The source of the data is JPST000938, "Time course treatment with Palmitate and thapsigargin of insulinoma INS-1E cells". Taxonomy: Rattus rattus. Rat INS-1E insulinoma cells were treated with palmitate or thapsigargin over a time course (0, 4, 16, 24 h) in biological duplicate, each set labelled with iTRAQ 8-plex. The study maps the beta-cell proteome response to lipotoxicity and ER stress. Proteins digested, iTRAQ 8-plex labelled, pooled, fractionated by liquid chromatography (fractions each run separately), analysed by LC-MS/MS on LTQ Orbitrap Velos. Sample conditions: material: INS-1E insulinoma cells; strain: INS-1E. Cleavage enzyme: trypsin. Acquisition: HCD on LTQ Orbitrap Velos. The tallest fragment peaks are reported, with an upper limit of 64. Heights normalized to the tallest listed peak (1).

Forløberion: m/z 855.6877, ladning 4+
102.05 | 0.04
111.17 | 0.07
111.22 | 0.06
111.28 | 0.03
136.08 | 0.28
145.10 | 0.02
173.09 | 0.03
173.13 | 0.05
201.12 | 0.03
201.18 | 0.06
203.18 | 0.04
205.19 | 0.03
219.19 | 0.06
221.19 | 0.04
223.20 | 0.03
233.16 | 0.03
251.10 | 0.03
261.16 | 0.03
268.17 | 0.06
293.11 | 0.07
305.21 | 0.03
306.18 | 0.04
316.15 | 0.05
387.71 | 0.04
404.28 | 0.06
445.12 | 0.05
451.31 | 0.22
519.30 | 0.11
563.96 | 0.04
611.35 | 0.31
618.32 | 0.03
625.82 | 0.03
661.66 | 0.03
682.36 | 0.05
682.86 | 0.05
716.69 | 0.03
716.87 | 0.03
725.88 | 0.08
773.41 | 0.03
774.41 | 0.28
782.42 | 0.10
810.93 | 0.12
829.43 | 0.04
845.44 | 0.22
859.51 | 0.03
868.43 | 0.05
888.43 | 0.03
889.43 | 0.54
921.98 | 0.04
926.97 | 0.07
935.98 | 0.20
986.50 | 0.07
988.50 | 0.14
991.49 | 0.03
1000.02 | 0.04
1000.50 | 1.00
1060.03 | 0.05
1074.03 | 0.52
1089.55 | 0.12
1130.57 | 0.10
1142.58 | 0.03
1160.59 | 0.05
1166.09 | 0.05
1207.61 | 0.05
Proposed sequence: (itraq8)-VDAYDRPELSLGSYEFLATVDYC(cam)K(itraq8)
Reliability: almost certain, 99%
Alternative assignments: nothing close
Elemental formula: C140[13C]14H235N35[15N]2O48S; Calculated mass: 3418.7216 Da; Precursor error: +0.0 ppm; Matched intensity: 85%; Cleavages seen: 18 of 23; Order not shown by the fragments: A3-D5, R6-E8, S13-Y14
Labelled peaks:
102.05  immonium E
136.08  immonium Y
173.09  int AT
173.13  int LS-CO
201.12  int LS
233.16  int FL-CO
251.10  int SY
261.16  int FL
293.11  int YE
305.21  cleaved tag
306.18  y2 2+
316.15  int TVD
387.71  y3 2+
404.28  b1
451.31  y1
519.30  b2
611.35  y2
625.82  b8 2+
682.36  b9 2+
682.86  b9 2+ isotope
716.87  b10-H2O 2+
725.88  b10 2+
773.41  b11-H2O 2+
774.41  y3
782.42  b11 2+
810.93  b12 2+
845.44  b13-H2O 2+
868.43  b5
889.43  y4
926.97  b14-H2O 2+
935.98  b14 2+
988.50  y5
991.49  b15-H2O 2+
1000.50  b15 2+
1074.03  b16 2+
1089.55  y6
1130.57  b17 2+
1142.58  y7-H2O
1160.59  y7
1166.09  b18 2+
1207.61  b19-H2O 2+